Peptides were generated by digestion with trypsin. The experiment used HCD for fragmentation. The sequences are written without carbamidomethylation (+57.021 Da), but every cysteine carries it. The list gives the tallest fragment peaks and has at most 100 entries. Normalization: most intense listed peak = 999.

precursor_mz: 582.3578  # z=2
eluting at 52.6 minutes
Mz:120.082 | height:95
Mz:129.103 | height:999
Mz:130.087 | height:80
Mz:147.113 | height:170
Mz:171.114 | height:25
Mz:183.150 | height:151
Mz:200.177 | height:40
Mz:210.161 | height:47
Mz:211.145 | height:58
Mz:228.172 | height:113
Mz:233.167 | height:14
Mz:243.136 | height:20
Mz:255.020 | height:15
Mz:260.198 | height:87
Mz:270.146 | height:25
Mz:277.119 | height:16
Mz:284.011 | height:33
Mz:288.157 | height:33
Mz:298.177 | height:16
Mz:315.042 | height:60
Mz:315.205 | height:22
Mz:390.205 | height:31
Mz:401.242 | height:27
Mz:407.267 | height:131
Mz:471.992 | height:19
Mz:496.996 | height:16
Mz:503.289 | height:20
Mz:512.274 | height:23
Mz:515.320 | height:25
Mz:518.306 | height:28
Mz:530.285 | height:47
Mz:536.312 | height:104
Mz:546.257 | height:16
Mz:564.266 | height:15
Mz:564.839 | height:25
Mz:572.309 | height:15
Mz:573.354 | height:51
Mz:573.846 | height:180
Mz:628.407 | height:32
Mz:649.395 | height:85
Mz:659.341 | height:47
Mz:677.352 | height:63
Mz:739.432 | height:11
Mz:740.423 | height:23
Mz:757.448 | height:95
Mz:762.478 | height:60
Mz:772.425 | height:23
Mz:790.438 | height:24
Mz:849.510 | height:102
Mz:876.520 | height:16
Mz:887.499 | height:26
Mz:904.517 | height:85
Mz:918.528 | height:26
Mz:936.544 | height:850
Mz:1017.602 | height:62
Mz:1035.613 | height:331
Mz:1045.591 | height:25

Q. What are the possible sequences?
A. KVSSLIEFLK (confidence 99%)

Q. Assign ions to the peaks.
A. 129.103 y1-H2O, 936.544 y8, 1035.613 y9, 573.846 precursor-NH3^2, 147.113 y1, 407.267 y3, 228.172 b2, 536.312 y4, 849.510 y7, 120.082 F immonium, 757.448 b7, 260.198 y2, 649.395 y5, 904.517 b8, 130.087 y1-NH3, 1017.602 b9, 762.478 y6, 211.145 b2-NH3, 573.354 precursor-H2O^2, 210.161 b2-H2O, 200.177 a2, 288.157 int SSL, 628.407 b6, 390.205 int IEF, 518.306 y9^2, 401.242 int SSLI, 887.499 b8-NH3, 918.528 y8-H2O, 270.146 int SSL-H2O, 515.320 b5, 740.423 b7-NH3, 315.205 b3, 503.289 int LIEF, 243.136 int IE, 876.520 a8, 298.177 b3-NH3, 277.119 int EF, 739.432 b7-H2O

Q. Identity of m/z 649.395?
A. m/z 649.395 = y5; the last 5 residues (IEFLK), charge 1+.